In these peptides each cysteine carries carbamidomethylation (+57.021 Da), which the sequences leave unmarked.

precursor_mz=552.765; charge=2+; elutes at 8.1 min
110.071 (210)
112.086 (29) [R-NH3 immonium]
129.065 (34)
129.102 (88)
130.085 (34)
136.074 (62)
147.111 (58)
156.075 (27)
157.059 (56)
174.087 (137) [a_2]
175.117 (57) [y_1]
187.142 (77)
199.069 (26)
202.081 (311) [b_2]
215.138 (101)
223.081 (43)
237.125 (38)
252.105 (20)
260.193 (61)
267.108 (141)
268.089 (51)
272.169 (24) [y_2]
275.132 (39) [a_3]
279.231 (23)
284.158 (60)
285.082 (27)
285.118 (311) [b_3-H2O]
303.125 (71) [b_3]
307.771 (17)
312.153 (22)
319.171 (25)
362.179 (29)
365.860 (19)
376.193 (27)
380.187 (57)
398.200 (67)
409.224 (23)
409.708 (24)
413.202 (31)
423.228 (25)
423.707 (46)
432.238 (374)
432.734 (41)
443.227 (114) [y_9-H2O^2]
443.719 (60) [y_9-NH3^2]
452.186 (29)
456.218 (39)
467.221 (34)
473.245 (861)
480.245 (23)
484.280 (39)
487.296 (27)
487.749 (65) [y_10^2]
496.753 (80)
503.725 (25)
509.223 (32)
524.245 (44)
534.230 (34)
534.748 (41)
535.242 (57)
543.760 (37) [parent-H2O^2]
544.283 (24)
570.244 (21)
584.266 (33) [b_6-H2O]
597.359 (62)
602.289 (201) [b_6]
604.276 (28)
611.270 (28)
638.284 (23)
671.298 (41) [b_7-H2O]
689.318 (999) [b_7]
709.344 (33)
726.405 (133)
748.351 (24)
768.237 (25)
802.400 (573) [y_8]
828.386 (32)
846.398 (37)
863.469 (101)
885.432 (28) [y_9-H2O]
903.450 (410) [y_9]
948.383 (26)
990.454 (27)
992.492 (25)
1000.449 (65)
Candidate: (carb)-SATTTPSGSPR (favoured)
Precursor neutral mass: 1103.515 Da

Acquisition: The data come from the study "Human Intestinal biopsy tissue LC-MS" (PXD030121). Species sampled: Homo sapiens. The sample: material: colon biopsy tissue; clinical group: severe ulcerative colitis; treatment: none (no infliximab history). Proteins were cut into peptides with trypsin. Instrument = Orbitrap Exploris 480; fragmentation = HCD.